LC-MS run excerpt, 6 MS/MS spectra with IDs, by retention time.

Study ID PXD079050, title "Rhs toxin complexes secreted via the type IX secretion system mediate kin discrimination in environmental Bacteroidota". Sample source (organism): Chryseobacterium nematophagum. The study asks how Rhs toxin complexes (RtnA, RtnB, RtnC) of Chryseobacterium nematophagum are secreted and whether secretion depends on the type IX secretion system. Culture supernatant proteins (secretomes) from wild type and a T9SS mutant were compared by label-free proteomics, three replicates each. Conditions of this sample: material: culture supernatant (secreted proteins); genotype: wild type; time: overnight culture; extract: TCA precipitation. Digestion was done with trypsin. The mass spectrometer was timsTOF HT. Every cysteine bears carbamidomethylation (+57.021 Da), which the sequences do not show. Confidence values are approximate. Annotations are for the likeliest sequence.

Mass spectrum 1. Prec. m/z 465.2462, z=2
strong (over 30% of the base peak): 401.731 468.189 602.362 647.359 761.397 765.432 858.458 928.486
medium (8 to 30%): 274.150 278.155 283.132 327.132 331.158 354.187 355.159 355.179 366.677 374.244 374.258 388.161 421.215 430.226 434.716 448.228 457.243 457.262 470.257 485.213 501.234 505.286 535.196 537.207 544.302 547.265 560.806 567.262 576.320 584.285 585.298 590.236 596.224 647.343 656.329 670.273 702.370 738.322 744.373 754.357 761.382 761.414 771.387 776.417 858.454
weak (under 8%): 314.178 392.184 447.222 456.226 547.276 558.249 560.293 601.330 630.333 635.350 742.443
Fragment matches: y(3) +VQK at 374.244; y(4) +M at 505.286; y(5) +A at 576.320; y(6) +A at 647.359; y(7) +N at 761.397; y(8) +P at 858.454; y(6)-NH3 at 630.333; y(7)-NH3 at 744.373; y(8)-NH3(2+) at 421.215
Best match: APNAAMVQK
Est. probability: 0.99
Next best: none
Molecular formula: C39H68N12O12S | Monoisotopic mass: 928.4800 Da | Protein's organism: Chryseobacterium nematophagum | Observed mass: 928.478 Da

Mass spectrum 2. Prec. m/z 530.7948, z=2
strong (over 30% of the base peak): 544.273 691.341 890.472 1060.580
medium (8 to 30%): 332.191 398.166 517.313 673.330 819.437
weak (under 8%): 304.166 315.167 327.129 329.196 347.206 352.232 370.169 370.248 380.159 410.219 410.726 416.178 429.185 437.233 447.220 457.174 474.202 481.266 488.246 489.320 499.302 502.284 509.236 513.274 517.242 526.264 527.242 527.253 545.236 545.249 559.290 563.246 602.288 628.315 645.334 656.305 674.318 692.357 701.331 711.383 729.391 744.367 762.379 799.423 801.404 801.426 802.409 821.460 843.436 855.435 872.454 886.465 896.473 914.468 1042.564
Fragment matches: y(3) +NAK at 332.191; y(4) +D at 447.220; y(5) +P at 544.273; y(6) +F at 691.341; y(7) +K at 819.437; y(7)(2+) at 410.219; y(8) +A at 890.472; y(9)(2+) +L at 502.284; b(4) at 370.248; b(5) +F at 517.313; b(7) +PD at 729.391; b(8) +N at 843.436; b(9) +A at 914.468; y(3)-NH3 at 315.167; y(5)-H2O at 526.264; y(5)-NH3 at 527.242; y(6)-H2O at 673.330; y(6)-NH3 at 674.318; y(7)-H2O at 801.426; y(7)-NH3 at 802.409; y(8)-H2O at 872.454; b(4)-H2O at 352.232; b(5)-H2O at 499.302; b(7)-H2O at 711.383; b(9)-H2O at 896.473; a(5) at 489.320; precursor at 1060.580; PDN internal at 327.129; AKF internal at 347.206; PDNA internal at 398.166; FPDN internal at 474.202
Best match: GLAKFPDNAK
Est. probability: 0.99
Next best: none
Molecular formula: C48H77N13O14 | Monoisotopic mass: 1059.5713 Da | Observed mass: 1059.575 Da

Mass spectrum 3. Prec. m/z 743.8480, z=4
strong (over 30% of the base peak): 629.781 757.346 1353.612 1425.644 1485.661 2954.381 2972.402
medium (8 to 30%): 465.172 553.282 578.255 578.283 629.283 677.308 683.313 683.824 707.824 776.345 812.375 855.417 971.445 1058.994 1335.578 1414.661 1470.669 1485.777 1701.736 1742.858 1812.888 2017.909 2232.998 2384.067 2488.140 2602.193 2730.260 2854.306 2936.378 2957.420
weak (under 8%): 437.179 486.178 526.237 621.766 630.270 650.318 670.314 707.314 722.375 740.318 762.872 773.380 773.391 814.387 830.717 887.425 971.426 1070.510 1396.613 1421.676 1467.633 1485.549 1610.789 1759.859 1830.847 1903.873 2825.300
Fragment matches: y(5) at 670.314; y(6) +S at 757.346; y(8) +DV at 971.445; y(9) +V at 1070.510; y(14) at 1701.736; y(17) +STK at 2017.909; y(19) +NT at 2232.998; y(22) +SPA at 2488.140; y(24) +KN at 2730.260; b(16) at 1742.858; b(19)(2+) +CVD at 1058.994; y(6)-NH3 at 740.318; y(21)-NH3 at 2384.067; b(7)-H2O at 722.375; b(15)-H2O at 1610.789; precursor at 2972.402
Best match: EIKNSPANTSTKDLENCVDVSEHQEK
Est. probability: 0.90
Next best: none
Molecular formula: C121H198N36O49S | Monoisotopic mass: 2971.3829 Da | Protein's organism: Chryseobacterium nematophagum | Observed mass: 2971.363 Da

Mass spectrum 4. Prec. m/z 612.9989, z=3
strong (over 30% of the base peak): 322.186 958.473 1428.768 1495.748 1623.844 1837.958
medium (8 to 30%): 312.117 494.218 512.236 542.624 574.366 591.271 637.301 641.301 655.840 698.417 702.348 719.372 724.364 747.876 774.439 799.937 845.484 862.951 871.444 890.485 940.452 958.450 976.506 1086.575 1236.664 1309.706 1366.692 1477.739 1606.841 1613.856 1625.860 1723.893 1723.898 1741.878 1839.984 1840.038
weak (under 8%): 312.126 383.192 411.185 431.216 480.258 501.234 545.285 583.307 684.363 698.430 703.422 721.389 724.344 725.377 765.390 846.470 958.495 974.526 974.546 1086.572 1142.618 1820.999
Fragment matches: y(5) at 591.271; y(6) +K at 719.372; y(9) +SGI at 976.506; y(11) +IF at 1236.664; y(13)(2+) +EE at 747.876; y(15) +TK at 1723.893; y(6)-NH3 at 702.348; y(9)-H2O at 958.495; y(13)-NH3 at 1477.739; b(5)-H2O at 583.307
Best match: LTKEEIFSGIKNNSEK
Est. probability: 0.90
Next best: none
Molecular formula: C80H133N21O28 | Monoisotopic mass: 1835.9629 Da | Observed mass: 1835.975 Da

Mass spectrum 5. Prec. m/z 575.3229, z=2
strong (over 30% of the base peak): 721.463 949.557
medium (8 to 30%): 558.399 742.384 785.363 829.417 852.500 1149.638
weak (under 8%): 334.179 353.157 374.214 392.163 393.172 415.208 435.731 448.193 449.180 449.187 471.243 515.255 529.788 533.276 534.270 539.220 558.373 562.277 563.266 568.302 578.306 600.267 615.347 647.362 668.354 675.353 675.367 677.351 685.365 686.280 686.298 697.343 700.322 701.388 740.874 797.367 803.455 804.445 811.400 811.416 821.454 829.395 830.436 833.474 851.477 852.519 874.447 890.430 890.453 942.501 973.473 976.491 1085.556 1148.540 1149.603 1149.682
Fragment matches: y(5) at 558.399; y(6) +Y at 721.463; y(7) +M at 852.500; y(8) +P at 949.557; precursor at 1149.638; YGL internal at 334.179; PMY internal at 392.163; PMYG internal at 449.187; PMYGLL internal at 675.353
Best match: AEPMYGLLKK
Est. probability: 0.90
Next best: none
Molecular formula: C53H88N12O14S | Monoisotopic mass: 1148.6264 Da | Protein's organism: Chryseobacterium nematophagum | Observed mass: 1148.631 Da

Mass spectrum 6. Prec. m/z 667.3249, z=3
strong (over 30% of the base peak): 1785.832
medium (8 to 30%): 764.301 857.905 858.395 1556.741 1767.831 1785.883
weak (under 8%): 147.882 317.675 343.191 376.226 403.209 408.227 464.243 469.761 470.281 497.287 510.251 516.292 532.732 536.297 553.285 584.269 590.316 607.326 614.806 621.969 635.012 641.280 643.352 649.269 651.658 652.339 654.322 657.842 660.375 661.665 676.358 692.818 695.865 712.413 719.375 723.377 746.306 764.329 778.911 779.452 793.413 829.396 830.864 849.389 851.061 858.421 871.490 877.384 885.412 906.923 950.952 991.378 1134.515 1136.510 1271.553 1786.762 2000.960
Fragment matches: y(4) at 403.209; y(6) +MD at 649.269; y(7) +D at 764.301; y(8) +I at 877.384; y(10) +AW at 1134.515; y(11) +H at 1271.553; y(12)(2+) +L at 692.818; y(14) +AT at 1556.741; y(15)(2+) +T at 829.396; y(16)(2+) +G at 857.905; y(17) +A at 1785.832; b(13)(2+) at 676.358; y(16)-NH3(2+) at 849.389; y(17)-H2O at 1767.831; b(11)-H2O(2+) at 553.285
Best match: TIAGTATLHAWIDMDGNGR
Est. probability: 0.99
Next best: none
Molecular formula: C85H134N26O28S | Monoisotopic mass: 1998.9582 Da | Observed mass: 1998.953 Da